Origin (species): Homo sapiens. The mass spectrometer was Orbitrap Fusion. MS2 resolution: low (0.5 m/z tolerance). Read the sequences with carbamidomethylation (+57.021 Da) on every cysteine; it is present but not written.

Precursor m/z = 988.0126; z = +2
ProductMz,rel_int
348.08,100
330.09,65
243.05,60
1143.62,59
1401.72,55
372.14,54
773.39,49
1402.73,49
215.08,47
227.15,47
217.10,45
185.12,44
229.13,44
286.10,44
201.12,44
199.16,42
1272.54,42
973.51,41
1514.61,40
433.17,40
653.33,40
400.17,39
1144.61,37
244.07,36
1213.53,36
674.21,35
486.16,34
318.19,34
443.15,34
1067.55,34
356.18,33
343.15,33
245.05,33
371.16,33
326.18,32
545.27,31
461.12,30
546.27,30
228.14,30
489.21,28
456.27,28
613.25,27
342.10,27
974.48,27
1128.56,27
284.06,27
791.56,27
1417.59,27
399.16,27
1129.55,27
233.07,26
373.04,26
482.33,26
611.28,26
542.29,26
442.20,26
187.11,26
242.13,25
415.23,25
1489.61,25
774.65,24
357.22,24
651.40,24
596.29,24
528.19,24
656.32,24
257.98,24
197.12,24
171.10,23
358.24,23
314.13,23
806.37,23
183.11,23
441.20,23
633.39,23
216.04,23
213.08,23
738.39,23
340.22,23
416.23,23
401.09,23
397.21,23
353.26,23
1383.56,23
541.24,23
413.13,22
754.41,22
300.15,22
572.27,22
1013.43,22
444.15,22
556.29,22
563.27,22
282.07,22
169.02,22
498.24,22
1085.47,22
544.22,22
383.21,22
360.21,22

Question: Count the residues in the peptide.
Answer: It has 17 residues.

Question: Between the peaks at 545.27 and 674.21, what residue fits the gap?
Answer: The spacing comes out at 128.94. That corresponds to glutamate (E), residue mass 129.04.

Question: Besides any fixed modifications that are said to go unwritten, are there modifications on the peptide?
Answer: Yep: a heavy SILAC label on K17.

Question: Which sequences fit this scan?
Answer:
- MTDLLEEGITVVENIYK(+8) - 99%

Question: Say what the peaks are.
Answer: 348.08 b3, 330.09 b3-H2O, 1143.62 y10, 1401.72 y12, 773.39 y6, 1402.73 y12+i, 215.08 b2-H2O, 1272.54 y11, 973.51 y8, 1514.61 y13, 433.17 a4, 1144.61 y10+i, 674.21 y5, 318.19 y2, 443.15 b4-H2O, 545.27 y4, 461.12 b4, 974.48 y8+i, 233.07 b2, 656.32 y5-H2O, 300.15 y2-H2O, 572.27 y10^2, 556.29 b5-H2O, 1085.47 b10-H2O

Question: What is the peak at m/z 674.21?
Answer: Peak at m/z 674.21, assigned y5: the last 5 residues (ENIYK), charge 1+.

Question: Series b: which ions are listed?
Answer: b2, b3 and b4.

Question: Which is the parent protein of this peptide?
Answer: Syntaxin-binding protein 3 (STXBP3, O00186), residues 51 to 67.